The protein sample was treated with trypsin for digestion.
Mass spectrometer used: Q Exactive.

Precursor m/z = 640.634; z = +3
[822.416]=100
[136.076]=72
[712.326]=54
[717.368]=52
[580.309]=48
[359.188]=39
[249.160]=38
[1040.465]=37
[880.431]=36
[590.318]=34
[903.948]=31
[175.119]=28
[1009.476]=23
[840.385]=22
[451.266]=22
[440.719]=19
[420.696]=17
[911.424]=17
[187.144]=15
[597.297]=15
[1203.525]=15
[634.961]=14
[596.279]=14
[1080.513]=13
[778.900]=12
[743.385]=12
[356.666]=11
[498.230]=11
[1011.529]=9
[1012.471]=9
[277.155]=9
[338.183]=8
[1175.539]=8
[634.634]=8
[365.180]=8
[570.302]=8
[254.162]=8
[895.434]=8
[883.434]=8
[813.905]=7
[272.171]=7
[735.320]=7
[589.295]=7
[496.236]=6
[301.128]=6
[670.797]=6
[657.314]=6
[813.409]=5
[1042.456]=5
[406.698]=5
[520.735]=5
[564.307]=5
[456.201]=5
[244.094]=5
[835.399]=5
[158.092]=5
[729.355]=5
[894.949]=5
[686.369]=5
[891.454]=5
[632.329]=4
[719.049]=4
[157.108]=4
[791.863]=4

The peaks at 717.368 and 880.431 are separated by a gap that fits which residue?
Between the peaks lies a gap of 163.063, matching tyrosine (Y), for which the residue mass is 163.063.

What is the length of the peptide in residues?
Residues: 15.

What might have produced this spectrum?
PRDEVDQAEYHELYR
Posterior probability: 0.99

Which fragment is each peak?
imm. Y at 136.076, b6 at 712.326, y5 at 717.368, y4 at 580.309, y5++ at 359.188, LY-CO internal at 249.160, b9 at 1040.465, y6 at 880.431, y1 at 175.119, y7 at 1009.476, b7 at 840.385, y3 at 451.266, y6++ at 440.719, b7++ at 420.696, b8 at 911.424, b5 at 597.297, b10 at 1203.525, precursor-NH3+++ at 634.961, y9-NH3++ at 596.279, y8 at 1080.513, b6++ at 356.666, b4 at 498.230, a9 at 1012.471, LY internal at 277.155, y2 at 338.183, a10 at 1175.539, precursor-H2O+++ at 634.634, b2 at 254.162, b12++ at 735.320, y7-H2O++ at 496.236, YH internal at 301.128, b11++ at 670.797, b9++ at 520.735, DQ internal at 244.094, y1-NH3 at 158.092, y1-H2O at 157.108, b13++ at 791.863

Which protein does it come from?
Chaperone protein HtpG (htpG, Q0RIP0), residues 253 to 267.